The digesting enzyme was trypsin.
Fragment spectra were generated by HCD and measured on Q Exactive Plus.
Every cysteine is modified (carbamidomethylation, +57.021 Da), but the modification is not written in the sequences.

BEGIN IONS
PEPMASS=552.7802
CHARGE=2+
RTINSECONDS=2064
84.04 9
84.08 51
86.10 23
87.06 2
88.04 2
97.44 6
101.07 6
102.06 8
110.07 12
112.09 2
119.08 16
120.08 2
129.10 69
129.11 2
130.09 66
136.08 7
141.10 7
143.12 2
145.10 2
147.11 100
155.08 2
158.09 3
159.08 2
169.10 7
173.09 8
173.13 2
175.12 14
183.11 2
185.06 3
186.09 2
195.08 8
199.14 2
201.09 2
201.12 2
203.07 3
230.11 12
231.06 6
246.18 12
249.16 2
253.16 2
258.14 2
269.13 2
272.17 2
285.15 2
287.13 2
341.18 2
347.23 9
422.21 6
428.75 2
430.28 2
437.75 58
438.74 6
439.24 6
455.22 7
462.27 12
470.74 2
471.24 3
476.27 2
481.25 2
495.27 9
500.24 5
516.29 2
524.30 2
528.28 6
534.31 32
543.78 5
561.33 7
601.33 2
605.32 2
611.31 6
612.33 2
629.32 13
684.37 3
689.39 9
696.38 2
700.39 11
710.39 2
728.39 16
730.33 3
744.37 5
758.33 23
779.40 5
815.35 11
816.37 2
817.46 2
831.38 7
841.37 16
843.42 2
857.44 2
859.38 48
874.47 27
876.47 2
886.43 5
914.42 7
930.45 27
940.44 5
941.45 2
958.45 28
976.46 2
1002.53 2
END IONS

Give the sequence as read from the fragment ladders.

For precursor m/z 552.7802 and charge 2+: neutral mass 1103.546 Da.

Stepping through the y ions from the C-terminus, beginning from water plus a proton (19.018):
y1 147.11: +128.09 = K
y2 246.18: +99.07 = V
y3 347.23: +101.05 = T
y4 476.27: +129.04 = E
y5 605.32: +129.05 = E
Step from the last y ion to MH+: 499.23 = a gap that this step does not resolve

Reading the b ions from the N-terminus, with a proton (1.007) as the start:
b2 231.06: +230.05 = maybe D + D
b4 500.24: +269.18 = a gap that may be L/I + R (this step gives no order)
b6 758.33: +258.09 = maybe E + E
b7 859.38: +101.05 = T
b8 958.45: +99.07 = V
Going from the last b ion to the whole peptide (MH+ minus water): 128.09 = K

These singly charged ions give only part of the sequence: [gap 230.05][gap 269.18]EETVK.

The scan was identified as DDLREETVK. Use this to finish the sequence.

DD accounts for the 230.05 gap (calc. 230.054).
LR accounts for the 269.18 gap (calc. 269.185).
Its calculated mass is 1103.546 Da, and the precursor gives 1103.546.

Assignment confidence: 0.99
Peak annotations: 84.04 -> imm. E-H2O | 84.08 -> imm. K-NH3 | 86.10 -> imm. L/I | 88.04 -> a1 | 102.06 -> imm. E | 112.09 -> imm. R-NH3 | 129.10 -> y1-H2O | 130.09 -> y1-NH3 | 147.11 -> y1 | 173.13 -> internal-TV-CO | 183.11 -> internal-TV-H2O | 201.12 -> internal-TV | 203.07 -> a2 | 231.06 -> b2 | 246.18 -> y2 | 347.23 -> y3 | 428.75 -> y7-H2O^2 | 437.75 -> y7^2 | 476.27 -> y4 | 495.27 -> y8^2 | 500.24 -> b4 | 528.28 -> internal-LREE | 543.78 -> parent-H2O^2 | 605.32 -> y5 | 730.33 -> a6 | 758.33 -> b6 | 831.38 -> a7 | 841.37 -> b7-H2O | 859.38 -> b7 | 930.45 -> a8 | 940.44 -> b8-H2O | 958.45 -> b8